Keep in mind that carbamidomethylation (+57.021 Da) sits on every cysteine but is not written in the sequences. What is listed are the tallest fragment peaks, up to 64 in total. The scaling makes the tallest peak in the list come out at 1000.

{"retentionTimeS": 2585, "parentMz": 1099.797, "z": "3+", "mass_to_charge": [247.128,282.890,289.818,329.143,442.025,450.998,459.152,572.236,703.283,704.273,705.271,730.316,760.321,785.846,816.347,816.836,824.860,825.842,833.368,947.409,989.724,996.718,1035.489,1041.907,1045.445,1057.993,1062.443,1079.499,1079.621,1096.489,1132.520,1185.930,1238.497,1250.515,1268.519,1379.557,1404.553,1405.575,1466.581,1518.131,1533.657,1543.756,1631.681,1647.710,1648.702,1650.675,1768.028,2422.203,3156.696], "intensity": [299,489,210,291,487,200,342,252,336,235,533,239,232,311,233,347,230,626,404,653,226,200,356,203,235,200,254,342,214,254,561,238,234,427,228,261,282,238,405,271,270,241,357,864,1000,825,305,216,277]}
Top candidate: AQEETADKGTTENTGNPSSESTDNKPDMDLD
Probability: 0.90
Competing matches: nothing close
Modified residues: none
Molecular formula: C129H205N37O62S
Matched intensity: 55%
Bonds covered: 12 of 30
Protein: Heat shock protein 4b (HSPA4, A0A671WZR4)
Protein positions: 819-849
Precursor neutral mass: 3296.369 Da
Residues the ladder does not order: A1-E3, E4-T11, E12-G15, P17-S18, S21-T22, P26-D29, L30-D31
Identified fragments:
y2: 247.128
y6: 705.271
y7: 833.368
y8: 947.409
y9: 1062.443
y11: 1250.515
y12: 1379.557
y13: 1466.581
y15: 1650.675
y15(2+): 825.842
b3: 329.143
b11: 1132.520
b15: 1533.657
b16: 1647.710
y7-NH3: 816.347
y15-H2O(2+): 816.836
y24-NH3(2+): 1268.519
b14-NH3(2+): 730.316
PDMD internal: 459.152
PDMDL internal: 572.236
b16 iso1: 1648.702

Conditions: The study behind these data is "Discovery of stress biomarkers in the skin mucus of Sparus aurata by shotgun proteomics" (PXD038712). organism=Sparus aurata. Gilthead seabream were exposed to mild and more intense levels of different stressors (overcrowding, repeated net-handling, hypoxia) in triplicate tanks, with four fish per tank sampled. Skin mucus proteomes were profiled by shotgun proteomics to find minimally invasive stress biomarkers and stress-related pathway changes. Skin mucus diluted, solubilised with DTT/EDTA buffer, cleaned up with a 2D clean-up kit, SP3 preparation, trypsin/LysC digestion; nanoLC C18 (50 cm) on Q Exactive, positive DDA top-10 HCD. Experimental condition: material: skin mucus; treatment: hypoxia. Cleavage enzyme: trypsin. The instrument used was Q Exactive.